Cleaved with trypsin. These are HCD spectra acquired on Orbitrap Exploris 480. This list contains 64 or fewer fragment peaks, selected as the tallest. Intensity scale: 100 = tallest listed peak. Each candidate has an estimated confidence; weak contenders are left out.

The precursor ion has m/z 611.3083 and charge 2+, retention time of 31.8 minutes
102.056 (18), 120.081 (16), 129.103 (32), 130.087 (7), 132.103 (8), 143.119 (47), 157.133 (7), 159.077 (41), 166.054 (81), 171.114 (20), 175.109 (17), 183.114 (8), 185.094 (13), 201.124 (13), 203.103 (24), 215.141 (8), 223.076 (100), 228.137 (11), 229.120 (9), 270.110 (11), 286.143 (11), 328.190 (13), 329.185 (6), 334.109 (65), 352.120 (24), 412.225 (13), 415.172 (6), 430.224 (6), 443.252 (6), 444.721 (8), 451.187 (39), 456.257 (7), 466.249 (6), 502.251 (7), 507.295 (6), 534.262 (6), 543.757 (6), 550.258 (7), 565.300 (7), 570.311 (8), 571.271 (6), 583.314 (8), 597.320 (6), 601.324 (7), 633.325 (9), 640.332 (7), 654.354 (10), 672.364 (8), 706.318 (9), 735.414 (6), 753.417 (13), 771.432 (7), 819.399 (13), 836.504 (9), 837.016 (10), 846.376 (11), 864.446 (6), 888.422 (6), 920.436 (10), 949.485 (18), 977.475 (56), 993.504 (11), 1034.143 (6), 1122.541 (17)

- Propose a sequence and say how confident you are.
  - GIGTTLEVVEGM[Oxidation] (99%)

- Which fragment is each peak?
  y1 166.054
y2 223.076
y3 352.120
y4 451.187
y5 550.258
b2 171.114
b3 228.137
b4 329.185
b7 672.364
b8 771.432
y2-CH4SO 159.077
y3-H2O 334.109
b5-H2O 412.225
b7-H2O 654.354
b8-H2O 753.417
a2 143.119
int. TT-CO 175.109
int. TT-H2O 185.094
int. EV-CO 201.124
int. TT 203.103
int. TL 215.141
int. EV 229.120
int. VEG 286.143
int. EVV 328.190
int. TLEV 443.252
imm. E 102.056